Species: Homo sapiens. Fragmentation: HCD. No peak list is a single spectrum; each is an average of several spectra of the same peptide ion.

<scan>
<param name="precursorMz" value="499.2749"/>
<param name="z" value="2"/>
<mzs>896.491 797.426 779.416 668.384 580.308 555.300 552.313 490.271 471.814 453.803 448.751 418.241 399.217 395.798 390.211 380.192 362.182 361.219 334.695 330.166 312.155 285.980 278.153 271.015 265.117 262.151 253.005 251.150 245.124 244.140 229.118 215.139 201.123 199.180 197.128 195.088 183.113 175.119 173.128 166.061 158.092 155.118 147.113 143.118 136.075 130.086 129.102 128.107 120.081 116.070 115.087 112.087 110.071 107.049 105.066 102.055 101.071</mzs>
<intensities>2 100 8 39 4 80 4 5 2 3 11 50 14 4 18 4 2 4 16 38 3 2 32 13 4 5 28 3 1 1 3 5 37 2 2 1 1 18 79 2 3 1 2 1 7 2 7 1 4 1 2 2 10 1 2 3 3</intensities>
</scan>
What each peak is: 175.119 (y1), 262.151 (y2), 361.219 (y3), 418.241 (y4), 555.300 (y5), 278.153 (y5^2), 668.384 (y6), 334.695 (y6^2), 797.426 (y7), 399.217 (y7^2), 896.491 (y8), 448.751 (y8^2), 201.123 (b2), 330.166 (b3), 580.308 (b5), 158.092 (y1-NH3), 244.140 (y2-H2O), 245.124 (y2-NH3), 779.416 (y7-H2O), 390.211 (y7-H2O^2), 183.113 (b2-H2O), 312.155 (b3-H2O), 173.128 (a2), 552.313 (a5), 490.271 (precursor-H2O^2), 195.088 (HG internal), 229.118 (VE internal), 251.150 (IH internal), 362.182 (EIH-H2O internal), 380.192 (EIH internal), 102.055 (immonium E), 110.071 (immonium H), 112.087 (immonium R-NH3)
First choice: TVEIHGVSR
Confidence in the match: 0.99
PTMs: none; Chemical formula: C42H72N14O14; Calculated monoisotopic mass: 996.5352 Da; Bond coverage: 8 of 8; Source protein: 1-phosphatidylinositol 4,5-bisphosphate phosphodiesterase delta-1 (PLCD1, P51178)